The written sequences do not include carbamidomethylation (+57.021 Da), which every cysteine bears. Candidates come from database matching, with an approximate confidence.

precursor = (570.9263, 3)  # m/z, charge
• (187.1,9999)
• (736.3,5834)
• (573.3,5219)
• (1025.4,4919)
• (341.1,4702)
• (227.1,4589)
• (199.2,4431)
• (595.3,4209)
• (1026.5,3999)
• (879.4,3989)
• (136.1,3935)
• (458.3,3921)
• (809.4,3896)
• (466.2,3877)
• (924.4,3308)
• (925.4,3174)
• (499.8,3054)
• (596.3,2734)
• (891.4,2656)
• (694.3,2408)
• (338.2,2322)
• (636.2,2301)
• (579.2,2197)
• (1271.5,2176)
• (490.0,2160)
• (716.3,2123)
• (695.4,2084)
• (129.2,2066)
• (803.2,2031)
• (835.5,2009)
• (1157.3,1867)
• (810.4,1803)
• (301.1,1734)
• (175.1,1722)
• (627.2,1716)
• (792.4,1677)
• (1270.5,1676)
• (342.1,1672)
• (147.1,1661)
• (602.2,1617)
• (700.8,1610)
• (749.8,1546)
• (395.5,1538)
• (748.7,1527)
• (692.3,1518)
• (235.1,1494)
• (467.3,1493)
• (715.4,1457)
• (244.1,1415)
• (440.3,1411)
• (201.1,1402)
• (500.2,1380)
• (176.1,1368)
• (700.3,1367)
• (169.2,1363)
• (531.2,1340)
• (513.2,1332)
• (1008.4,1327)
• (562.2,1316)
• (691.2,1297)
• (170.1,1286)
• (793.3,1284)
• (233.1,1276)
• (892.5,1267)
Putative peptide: DVPENMTDDVEKYR
ID confidence: 99%
PTMs: none
Formula: C71H111N19O28S
Monoisotopic mass: 1709.7567 Da
Bond coverage: 12 of 13
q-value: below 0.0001
Source protein: Elongation factor G 2 (fusA2, Q10W80)
Species: Trichodesmium erythraeum
Observed mass: 1709.757 Da
Interpreted peaks: 175.1 = y1, 338.2 = y2, 466.2 = y3, 595.3 = y4, 694.3 = y5, 809.4 = y6, 924.4 = y7, 1025.4 = y8, 513.2 = y8++, 579.2 = y9++, 1270.5 = y10, 636.2 = y10++, 700.3 = y11++, 748.7 = y12++, 499.8 = y12+++, 792.4 = y6-NH3, 1008.4 = y8-NH3, 187.1 = a2, 136.1 = Imm-Y, 467.3 = y3 M+1, 810.4 = y6 M+1, 1026.5 = y8 M+1

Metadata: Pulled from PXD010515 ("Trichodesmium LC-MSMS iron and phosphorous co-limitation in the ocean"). The sample comes from Trichodesmium erythraeum IMS101. Experimental condition: strain: IMS101. Proteins were cut into peptides with trypsin. Acquisition was done on Orbitrap Fusion. The fragment scans are low resolution (about ±0.5 m/z).